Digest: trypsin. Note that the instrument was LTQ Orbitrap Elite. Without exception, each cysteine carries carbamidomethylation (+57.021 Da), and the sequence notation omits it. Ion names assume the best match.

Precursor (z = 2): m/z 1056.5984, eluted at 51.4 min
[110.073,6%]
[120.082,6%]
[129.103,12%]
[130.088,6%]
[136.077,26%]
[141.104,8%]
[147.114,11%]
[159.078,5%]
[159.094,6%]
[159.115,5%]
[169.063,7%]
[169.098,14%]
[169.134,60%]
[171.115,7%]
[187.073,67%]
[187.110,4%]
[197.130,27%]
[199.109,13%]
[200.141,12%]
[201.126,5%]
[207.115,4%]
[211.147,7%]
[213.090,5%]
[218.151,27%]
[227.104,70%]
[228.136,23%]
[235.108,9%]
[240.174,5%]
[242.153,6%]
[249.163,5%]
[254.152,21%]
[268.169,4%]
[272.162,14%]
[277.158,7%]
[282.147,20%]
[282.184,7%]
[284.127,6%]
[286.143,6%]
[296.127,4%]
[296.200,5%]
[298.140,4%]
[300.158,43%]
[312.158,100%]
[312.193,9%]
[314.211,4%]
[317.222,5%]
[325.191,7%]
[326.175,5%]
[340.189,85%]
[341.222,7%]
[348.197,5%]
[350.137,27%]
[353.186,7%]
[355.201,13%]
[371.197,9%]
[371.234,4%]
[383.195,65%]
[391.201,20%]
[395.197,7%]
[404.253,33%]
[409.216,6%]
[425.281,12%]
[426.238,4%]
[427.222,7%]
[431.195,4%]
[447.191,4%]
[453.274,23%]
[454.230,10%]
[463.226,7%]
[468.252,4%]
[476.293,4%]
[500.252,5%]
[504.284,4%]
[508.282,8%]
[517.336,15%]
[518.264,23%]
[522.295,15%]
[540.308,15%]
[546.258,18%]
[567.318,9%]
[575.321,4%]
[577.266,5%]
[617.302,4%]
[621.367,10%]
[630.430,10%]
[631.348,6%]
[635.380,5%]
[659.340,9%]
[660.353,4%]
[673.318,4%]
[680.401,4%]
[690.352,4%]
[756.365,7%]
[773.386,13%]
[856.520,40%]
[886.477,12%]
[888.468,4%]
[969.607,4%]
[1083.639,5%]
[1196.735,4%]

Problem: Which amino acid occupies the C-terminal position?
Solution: K (lysine).

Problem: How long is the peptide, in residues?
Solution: Its length is 20 residues.

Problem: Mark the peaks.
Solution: y1 +K 147.114; y2 +A 218.151; y3 +V 317.222; y4 +S 404.253; y5 +I 517.336; y6 +I 630.430; y8 +PE 856.520; y9 +I 969.607; y10 +N 1083.639; y11 +L 1196.735; y12^2+ +Y 680.401; b2 +EG 187.073; b3 +L 300.158; b4 +A 371.197; b5 +P 468.252; b6 +V 567.318; y1-18 129.103; y1-17 130.088; y2-18 200.141; y2-17 201.126; b2-18 169.063; b3-18 282.147; b4-18 353.186; a2 159.078; a3 272.162; int(GLA) 242.153; int(APV) 268.169; int(LAP) 282.184; int(VDA) 286.143; int(IIS-18) 296.200; int(PVD) 312.158; int(IIS) 314.211; int(NIP) 325.191; int(IPE) 340.189; int(LNI) 341.222; int(AYL) 348.197; int(DAY) 350.137; int(ISVA) 371.234; int(APVD) 383.195; int(YLN) 391.201; int(IPEI) 453.274; int(NIPE) 454.230; int(YLNI) 504.284; int(PEIIS) 540.308; int(PVDAY) 546.258; int(PVDAYL) 659.340; Imm-Y 136.077

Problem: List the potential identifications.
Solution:
#1 EGLAPVDAYLNIPEIISVAK (prob. 0.99)

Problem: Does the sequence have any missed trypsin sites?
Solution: No site was missed.